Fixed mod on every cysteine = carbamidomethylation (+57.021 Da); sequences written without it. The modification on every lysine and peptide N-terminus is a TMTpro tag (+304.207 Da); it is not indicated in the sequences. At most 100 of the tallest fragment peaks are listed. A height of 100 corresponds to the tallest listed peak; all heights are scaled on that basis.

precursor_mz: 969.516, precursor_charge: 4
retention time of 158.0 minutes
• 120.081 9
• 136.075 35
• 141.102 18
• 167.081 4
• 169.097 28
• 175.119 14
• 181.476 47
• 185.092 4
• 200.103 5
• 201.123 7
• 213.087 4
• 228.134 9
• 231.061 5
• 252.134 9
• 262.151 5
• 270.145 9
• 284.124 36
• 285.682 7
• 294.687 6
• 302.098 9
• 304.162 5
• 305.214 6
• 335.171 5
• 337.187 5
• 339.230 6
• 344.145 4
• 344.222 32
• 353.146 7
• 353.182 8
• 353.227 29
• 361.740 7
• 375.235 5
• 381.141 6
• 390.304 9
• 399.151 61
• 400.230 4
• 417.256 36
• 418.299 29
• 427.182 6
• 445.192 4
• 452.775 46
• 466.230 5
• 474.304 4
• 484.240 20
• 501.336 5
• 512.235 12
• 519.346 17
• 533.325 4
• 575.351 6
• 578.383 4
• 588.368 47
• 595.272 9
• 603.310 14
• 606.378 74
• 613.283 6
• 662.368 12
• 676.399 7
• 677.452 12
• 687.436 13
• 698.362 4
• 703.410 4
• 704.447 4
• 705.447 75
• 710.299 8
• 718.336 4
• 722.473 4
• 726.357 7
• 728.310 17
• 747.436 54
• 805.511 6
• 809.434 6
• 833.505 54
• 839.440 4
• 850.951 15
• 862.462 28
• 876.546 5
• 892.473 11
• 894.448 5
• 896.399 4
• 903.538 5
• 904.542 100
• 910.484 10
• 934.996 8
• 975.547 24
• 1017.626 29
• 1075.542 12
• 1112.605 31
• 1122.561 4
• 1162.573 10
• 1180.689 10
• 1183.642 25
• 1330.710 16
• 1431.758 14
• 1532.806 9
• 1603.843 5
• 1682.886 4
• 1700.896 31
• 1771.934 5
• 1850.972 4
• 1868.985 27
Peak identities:
175.119	y1 +R
262.151	y2 +S
375.235	y3 +L
474.304	y4 +V
575.351	y5 +T
676.399	y6 +T
747.436	y7 +A
862.462	y8 +D
975.547	y9 +L
1112.605	y10 +H
1183.642	y11 +A
1330.710	y12 +F
1431.758	y13 +T
1532.806	y14 +T
1603.843	y15 +A
1700.896	y16 +P
850.951	y16^2
1771.934	y17 +A
1868.985	y18 +P
934.996	y18^2
418.299	b1 +I
519.346	b2 +T
606.378	b3 +S
705.447	b4 +V
833.505	b5 +Q
904.542	b6 +A
1017.626	b7 +I
1180.689	b8 +Y
1850.972	b33^2
1682.886	y16-18
501.336	b2-18
588.368	b3-18
687.436	b4-18
390.304	a1
578.383	a3
677.452	a4
805.511	a5
876.546	a6
141.102	PA-28 internal
169.097	PA internal
185.092	DP-28 internal
200.103	QA internal
201.123	TV internal
213.087	DP internal
228.134	VQ internal
231.061	DD internal
252.134	PAT-18 internal
270.145	PAT internal
284.124	PAD internal
302.098	ADD internal
337.187	PAPA internal
344.145	DDL internal
399.151	PADD internal
445.192	DDLT internal
512.235	PADDL internal
613.283	PADDLT internal
120.081	imm F
136.075	imm Y
305.214	tag ion
Likeliest peptide: ITSVQAIYVPADDLTDPAPATTFAHLDATTVLSR
Reliability: firm
Chemical formula: C167[13C]7H277N41[15N]2O56
Cleavages seen: 26 of 33
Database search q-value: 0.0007
Observed mass: 3874.035 Da
Peptide ends: one end was not made by the enzyme

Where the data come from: Species in the dataset: Homo sapiens and Mus musculus. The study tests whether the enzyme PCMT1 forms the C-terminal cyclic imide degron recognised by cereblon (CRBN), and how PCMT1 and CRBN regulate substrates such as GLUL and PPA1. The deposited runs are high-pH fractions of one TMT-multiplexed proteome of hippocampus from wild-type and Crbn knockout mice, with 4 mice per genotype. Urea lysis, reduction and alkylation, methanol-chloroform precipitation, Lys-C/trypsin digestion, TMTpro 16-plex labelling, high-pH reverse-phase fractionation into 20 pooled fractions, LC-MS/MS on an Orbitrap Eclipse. The protease here was trypsin. The measurements used Orbitrap Eclipse as the mass spectrometer and HCD for fragmentation.